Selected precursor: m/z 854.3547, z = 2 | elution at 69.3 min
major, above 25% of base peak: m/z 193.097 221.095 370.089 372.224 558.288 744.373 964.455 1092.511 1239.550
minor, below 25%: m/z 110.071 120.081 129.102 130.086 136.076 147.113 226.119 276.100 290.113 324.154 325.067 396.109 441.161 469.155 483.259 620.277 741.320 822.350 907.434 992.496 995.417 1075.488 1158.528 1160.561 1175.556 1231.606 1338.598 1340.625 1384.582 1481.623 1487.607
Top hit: GYC[Methylthio]VM[Oxidation]QGYWGEPQK (confident, 99%)
Modifications: methylthio (MMTS) blocking on C3 and oxidation on M5 | Theoretical neutral mass: 1706.6891 Da | Matched intensity: 83% | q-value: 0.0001 | Order taken from the database: G1-Y2, G10-E11, P12-Q13
Identified fragments:
372.224,y3
964.455,y8
370.089,b3
1239.550,y10
558.288,y5
1092.511,y9
744.373,y6
221.095,b2
193.097,a2
226.119,int(PQ)
1075.488,y9-NH3
1175.556,y10-CH4SO
907.434,y7
147.113,y1
136.076,imm(Y)
276.100,int(M[Oxidation]Q)
129.102,y1-H2O
469.155,b4
1338.598,y11
396.109,int(C[Methylthio]VM[Oxidation])
822.350,precursor-CH4SO++
483.259,y4-H2O
620.277,y10++
441.161,a4
1487.607,y12
130.086,y1-NH3

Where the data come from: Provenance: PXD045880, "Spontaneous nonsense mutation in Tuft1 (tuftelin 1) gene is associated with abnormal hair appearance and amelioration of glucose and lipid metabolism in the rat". The sample originates from Rattus norvegicus. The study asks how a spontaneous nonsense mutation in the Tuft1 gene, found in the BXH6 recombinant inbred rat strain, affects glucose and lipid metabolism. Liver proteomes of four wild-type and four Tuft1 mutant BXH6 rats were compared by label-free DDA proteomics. Recorded for this sample: strain: BXH6 recombinant inbred; material: liver; genotype: Tuft1 nonsense mutant. Protease for the digest: trypsin. Note that the data were acquired on Orbitrap Exploris 480 with HCD fragmentation.